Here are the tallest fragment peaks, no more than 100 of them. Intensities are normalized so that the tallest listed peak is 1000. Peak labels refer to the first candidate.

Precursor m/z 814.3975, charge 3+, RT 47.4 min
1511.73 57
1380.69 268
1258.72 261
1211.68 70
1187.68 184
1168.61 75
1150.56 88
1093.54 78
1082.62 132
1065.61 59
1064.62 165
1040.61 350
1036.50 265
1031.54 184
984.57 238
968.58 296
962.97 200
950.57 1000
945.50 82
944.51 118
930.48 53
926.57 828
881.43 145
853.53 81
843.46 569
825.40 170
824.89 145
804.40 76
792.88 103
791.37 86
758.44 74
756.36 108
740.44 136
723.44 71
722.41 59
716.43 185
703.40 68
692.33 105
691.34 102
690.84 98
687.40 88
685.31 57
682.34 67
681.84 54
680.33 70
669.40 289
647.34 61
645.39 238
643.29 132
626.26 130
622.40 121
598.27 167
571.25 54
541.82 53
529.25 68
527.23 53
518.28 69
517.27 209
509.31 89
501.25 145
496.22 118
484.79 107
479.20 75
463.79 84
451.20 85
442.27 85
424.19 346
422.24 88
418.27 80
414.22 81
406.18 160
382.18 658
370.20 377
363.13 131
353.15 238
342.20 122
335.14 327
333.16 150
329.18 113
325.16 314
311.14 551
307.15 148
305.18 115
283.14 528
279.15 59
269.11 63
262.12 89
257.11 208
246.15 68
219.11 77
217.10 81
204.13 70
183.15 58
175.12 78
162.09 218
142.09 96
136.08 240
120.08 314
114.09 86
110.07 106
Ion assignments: 110.07 [imm(H)], 114.09 [a1], 120.08 [imm(F)], 136.08 [imm(Y)], 142.09 [b1], 175.12 [y1], 257.11 [b2], 342.20 [a3], 370.20 [b3], 414.22 [int(YLH)], 422.24 [y7++], 517.27 [b4], 647.34 [y5], 680.33 [b5], 681.84 [y12-H2O++], 682.34 [y12-NH3++], 690.84 [y12++], 691.34 [y17+++], 756.36 [y13++], 824.89 [y14++], 825.40 [y14++ 13C], 843.46 [y7], 881.43 [y15++], 930.48 [b7], 944.51 [y8], 962.97 [y16++], 1031.54 [y9], 1036.50 [y17++], 1150.56 [y19++], 1168.61 [y10], 1380.69 [y12], 1511.73 [y13]
Assignment: (ac)-VDLFYLHMPDHSTPVEETLR
Confidence in the match: near certain, 99%
Modifications: acetylation on the N-terminus
Formula: C110H165N27O34S
Precursor mass error: -1.1 ppm
Intensity explained: 29%
Backbone bonds with an ion: 14 of 19
From protein: Aldo-keto reductase family 7 member A3 (AKR7A3, O95154)

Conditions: The sample is from Homo sapiens. Digestion enzyme: trypsin. Fragmentation technique: HCD.